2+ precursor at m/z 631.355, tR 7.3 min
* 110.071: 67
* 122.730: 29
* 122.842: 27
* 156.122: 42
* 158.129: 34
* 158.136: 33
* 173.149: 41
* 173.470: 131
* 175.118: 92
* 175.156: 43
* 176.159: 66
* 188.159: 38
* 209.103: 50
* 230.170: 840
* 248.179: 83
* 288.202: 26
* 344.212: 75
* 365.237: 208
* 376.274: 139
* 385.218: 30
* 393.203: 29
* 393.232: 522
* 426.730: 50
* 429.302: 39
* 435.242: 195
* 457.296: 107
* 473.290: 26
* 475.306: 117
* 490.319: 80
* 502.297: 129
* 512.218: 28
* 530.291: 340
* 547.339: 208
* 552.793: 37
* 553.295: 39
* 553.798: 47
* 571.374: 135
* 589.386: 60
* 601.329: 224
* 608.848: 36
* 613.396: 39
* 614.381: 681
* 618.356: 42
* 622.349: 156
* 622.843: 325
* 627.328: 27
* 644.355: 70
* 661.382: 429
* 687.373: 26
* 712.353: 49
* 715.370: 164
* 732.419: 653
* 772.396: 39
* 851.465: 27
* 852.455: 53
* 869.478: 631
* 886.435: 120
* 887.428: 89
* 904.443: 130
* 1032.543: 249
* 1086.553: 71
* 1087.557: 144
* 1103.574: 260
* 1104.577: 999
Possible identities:
* (tmt)-YHANGNK(tmt): 0.99
Mods: a TMT 6/10/11-plex tag on the N-terminus and a TMT 6/10/11-plex tag on K7; Formula: C50[13C]8H90N14[15N]2O15; Intensity explained: 57%; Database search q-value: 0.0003; Protein's organism: Chaetomium thermophilum; Order not shown by the fragments: none
Fragment annotation:
* 110.071: 67 "H immonium"
* 122.730: 29 "n/a"
* 122.842: 27 "n/a"
* 156.122: 42 "n/a"
* 158.129: 34 "n/a"
* 158.136: 33 "n/a"
* 173.149: 41 "n/a"
* 173.470: 131 "n/a"
* 175.118: 92 "n/a"
* 175.156: 43 "n/a"
* 176.159: 66 "n/a"
* 188.159: 38 "n/a"
* 209.103: 50 "int HA"
* 230.170: 840 "intact tag"
* 248.179: 83 "n/a"
* 288.202: 26 "n/a"
* 344.212: 75 "n/a"
* 365.237: 208 "a(1)"
* 376.274: 139 "y(1)"
* 385.218: 30 "n/a"
* 393.203: 29 "n/a"
* 393.232: 522 "b(1)"
* 426.730: 50 "y(6)-NH3++"
* 429.302: 39 "n/a"
* 435.242: 195 "y(6)++"
* 457.296: 107 "n/a"
* 473.290: 26 "y(2)-NH3"
* 475.306: 117 "n/a"
* 490.319: 80 "y(2)"
* 502.297: 129 "a(2)"
* 512.218: 28 "n/a"
* 530.291: 340 "b(2)"
* 547.339: 208 "y(3)"
* 552.793: 37 "n/a"
* 553.295: 39 "n/a"
* 553.798: 47 "n/a"
* 571.374: 135 "n/a"
* 589.386: 60 "n/a"
* 601.329: 224 "b(3)"
* 608.848: 36 "n/a"
* 613.396: 39 "n/a"
* 614.381: 681 "n/a"
* 618.356: 42 "n/a"
* 622.349: 156 "precursor-H2O++"
* 622.843: 325 "precursor-NH3++"
* 627.328: 27 "n/a"
* 644.355: 70 "y(4)-NH3"
* 661.382: 429 "y(4)"
* 687.373: 26 "a(4)"
* 712.353: 49 "n/a"
* 715.370: 164 "b(4)"
* 732.419: 653 "y(5)"
* 772.396: 39 "b(5)"
* 851.465: 27 "n/a"
* 852.455: 53 "y(6)-NH3"
* 869.478: 631 "y(6)"
* 886.435: 120 "b(6)"
* 887.428: 89 "n/a"
* 904.443: 130 "n/a"
* 1032.543: 249 "n/a"
* 1086.553: 71 "n/a"
* 1087.557: 144 "n/a"
* 1103.574: 260 "n/a"
* 1104.577: 999 "n/a"

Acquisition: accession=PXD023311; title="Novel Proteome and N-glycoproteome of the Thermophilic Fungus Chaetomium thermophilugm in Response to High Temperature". Origin (species): Thermochaetoides thermophila. Experimental condition: strain: CGMCC 3.17990; material: mycelium; medium: CCM medium; time: 3 days growth; temperature: 30, 50 and 55 °C mixed in one TMT set; fraction: 11. Protease for the digest: trypsin. Instrument and fragmentation method: Q Exactive Plus, HCD.